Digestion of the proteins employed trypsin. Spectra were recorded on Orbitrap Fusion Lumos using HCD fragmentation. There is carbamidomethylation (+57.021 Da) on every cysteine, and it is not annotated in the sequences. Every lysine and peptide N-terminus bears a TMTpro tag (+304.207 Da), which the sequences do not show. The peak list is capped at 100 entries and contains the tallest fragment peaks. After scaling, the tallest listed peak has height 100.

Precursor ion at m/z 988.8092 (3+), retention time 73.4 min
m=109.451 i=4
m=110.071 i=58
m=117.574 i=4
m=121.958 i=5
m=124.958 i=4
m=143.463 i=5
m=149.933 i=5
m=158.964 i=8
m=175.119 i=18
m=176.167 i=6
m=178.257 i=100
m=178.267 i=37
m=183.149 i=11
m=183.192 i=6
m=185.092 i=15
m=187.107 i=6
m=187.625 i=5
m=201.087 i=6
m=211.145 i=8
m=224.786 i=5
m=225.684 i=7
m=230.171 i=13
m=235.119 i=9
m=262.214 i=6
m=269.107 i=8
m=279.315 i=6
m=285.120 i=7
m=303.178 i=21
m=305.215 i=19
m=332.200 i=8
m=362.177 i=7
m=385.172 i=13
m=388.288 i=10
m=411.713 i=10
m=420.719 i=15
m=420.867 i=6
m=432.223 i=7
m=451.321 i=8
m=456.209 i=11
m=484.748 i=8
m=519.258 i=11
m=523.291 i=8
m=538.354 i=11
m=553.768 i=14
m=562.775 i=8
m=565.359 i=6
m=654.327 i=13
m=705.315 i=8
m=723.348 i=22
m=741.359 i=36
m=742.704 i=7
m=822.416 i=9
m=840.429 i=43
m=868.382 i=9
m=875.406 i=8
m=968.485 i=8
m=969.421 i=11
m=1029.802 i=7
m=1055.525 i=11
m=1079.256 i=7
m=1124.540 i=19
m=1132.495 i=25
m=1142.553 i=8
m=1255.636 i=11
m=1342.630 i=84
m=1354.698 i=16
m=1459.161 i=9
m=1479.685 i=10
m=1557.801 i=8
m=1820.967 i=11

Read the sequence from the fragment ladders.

Neutral precursor mass: 2963.406 Da, from m/z 988.8092 at charge 3+.

y ions: C-terminus first, starting mass water plus a proton (19.018):
y1 175.119: +156.101 = R
y2 303.178: +128.059 = Q
y3 432.223: +129.045 = E
y? 705.315: +273.092 = possibly S + W (order not shown)
y? 868.382: +163.067 = Y
y? 969.421: +101.039 = T
y? 1132.495: +163.074 = Y
y? 1342.630: +210.135 = possibly L/I + P (order not shown)
y? 1479.685: +137.055 = H
What remains between the final y ion and the whole peptide (MH+)? 1484.73 = an unresolved gap

The b series goes from the N-terminus, and its starting value is a proton (1.007):
b2 523.291: +522.284 = possibly A + M(+15.99), or M + S, after taking off the terminal +304.21 (order not shown)
b3 654.327: +131.036 = M
b4 741.359: +87.032 = S
b5 840.429: +99.070 = V
b6 968.485: +128.056 = Q
b7 1055.525: +87.040 = S
b8 1142.553: +87.028 = S
b9 1255.636: +113.083 = L/I
b10 1354.698: +99.062 = V

Joining the ladders at b 1354.698 and y 1479.685: 131.04 = M

So far the sequence reads [522.284]MSVQSSLVMH[210.135]YTY[273.092]EQR, with masses in place of the unread parts. L = Leu or Ile.

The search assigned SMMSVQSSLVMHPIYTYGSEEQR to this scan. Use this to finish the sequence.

522.284 Da is [+304.2071]-SM, whose residues add up to 522.280.
210.135 Da is PI, whose residues add up to 210.137.
273.092 Da is GSE, whose residues add up to 273.096.
Calculated mass 2963.415 Da; observed 2963.406 Da.

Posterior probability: 0.90
Assignments: 1342.63 (y11) | 110.07 (imm(H)) | 840.43 (b5) | 741.36 (b4) | 1132.50 (y9) | 723.35 (b4-H2O) | 303.18 (y2) | 305.22 (tag ion) | 1124.54 (b8-H2O) | 175.12 (y1) | 1354.70 (b10) | 654.33 (b3) | 969.42 (y8) | 1055.53 (b7) | 183.15 (int. PI-CO) | 1255.64 (b9) | 1479.69 (y12) | 822.42 (b5-H2O) | 235.12 (int. HP) | 868.38 (y7) | 968.49 (b6) | 211.15 (int. PI) | 705.32 (y6) | 269.11 (int. MH) | 1142.55 (b8) | 523.29 (b2) | 432.22 (y3) | 187.11 (int. SV)